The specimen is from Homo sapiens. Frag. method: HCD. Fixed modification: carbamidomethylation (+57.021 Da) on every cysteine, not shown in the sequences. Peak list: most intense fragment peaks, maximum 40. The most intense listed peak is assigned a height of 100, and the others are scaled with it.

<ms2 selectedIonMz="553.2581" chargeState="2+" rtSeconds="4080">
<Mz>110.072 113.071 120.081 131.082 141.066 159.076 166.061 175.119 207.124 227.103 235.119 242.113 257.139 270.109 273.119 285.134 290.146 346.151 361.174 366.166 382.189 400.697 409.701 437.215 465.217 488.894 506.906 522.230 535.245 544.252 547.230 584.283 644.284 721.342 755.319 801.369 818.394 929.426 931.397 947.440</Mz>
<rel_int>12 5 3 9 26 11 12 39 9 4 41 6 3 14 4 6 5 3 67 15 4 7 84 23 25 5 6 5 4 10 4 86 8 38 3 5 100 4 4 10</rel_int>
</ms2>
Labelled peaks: 175.119 (y1 +R) | 290.146 (y2 +D) | 437.215 (y3 +F) | 584.283 (y4 +F) | 721.342 (y5 +H) | 361.174 (y5²⁺) | 818.394 (y6 +P) | 409.701 (y6²⁺) | 947.440 (y7 +E) | 159.076 (b2 +GT) | 522.230 (b5 +EPH) | 931.397 (b8 +FFD) | 273.119 (y2-NH3) | 801.369 (y6-NH3) | 400.697 (y6-H2O²⁺) | 929.426 (y7-H2O) | 465.217 (y7-H2O²⁺) | 141.066 (b2-H2O) | 270.109 (b3-H2O) | 131.082 (a2) | 544.252 (p-H2O²⁺) | 207.124 (internal PH-CO) | 227.103 (internal EP) | 235.119 (internal PH) | 257.139 (internal HF-CO) | 285.134 (internal HF) | 382.189 (internal PHF) | 547.230 (internal HFFD) | 644.284 (internal PHFFD) | 110.072 (imm H) | 120.081 (imm F)
Interpretation: GTEPHFFDR
Confidence: 99%
Modified residues: none
Precursor mass error: +2.5 ppm
Share of listed intensity explained: 92%
Bond coverage: 7 of 8
Observed mass: 1104.502 Da